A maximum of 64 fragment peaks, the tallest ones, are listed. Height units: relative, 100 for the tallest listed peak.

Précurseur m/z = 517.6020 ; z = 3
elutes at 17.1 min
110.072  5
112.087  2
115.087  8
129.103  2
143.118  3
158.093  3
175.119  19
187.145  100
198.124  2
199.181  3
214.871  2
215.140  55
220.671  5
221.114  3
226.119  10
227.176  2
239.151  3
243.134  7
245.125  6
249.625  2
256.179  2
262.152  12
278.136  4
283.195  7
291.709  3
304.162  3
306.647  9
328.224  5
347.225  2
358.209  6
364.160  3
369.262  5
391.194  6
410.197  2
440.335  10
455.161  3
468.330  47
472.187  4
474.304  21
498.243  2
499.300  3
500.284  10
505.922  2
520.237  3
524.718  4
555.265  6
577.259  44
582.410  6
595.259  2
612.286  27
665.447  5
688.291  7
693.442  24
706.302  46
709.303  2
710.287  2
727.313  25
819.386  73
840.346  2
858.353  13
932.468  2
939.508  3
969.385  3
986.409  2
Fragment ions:
ion	m/z
y1	175.119
y2	304.162
y3²⁺	221.114
y4	498.243
y4²⁺	249.625
y5	555.265
y5²⁺	278.136
y6	612.286
y6²⁺	306.647
y7	727.313
y7²⁺	364.160
y8	858.353
y9	986.409
b2	256.179
b3	369.262
b4	468.330
b5²⁺	283.195
b6	693.442
b6²⁺	347.225
b8	939.508
y1-NH3	158.093
y6-NH3	595.259
y7-H2O	709.303
y7-NH3	710.287
y8-H2O	840.346
y9-NH3	969.385
b2-NH3	239.151
a4	440.335
a6	665.447
internal PQMD	472.187
imm H	110.072
imm R-NH3	112.087
Best match: VRLVPQMDGGGHER
Estimated probability: 0.99
Monoisotopic mass: 1549.7783 Da; Share of listed intensity explained: 35%; Bond coverage: 12 of 13; Source protein: Cysteine desulfurase IscS (iscS, A0A0S4KQP1); Measured neutral mass: 1549.784 Da

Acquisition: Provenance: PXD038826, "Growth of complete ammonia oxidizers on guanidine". Species of origin: Candidatus Nitrospira inopinata. Proteins were proteolysed with trypsin. Fragmentation by HCD; spectra measured on Q Exactive HF.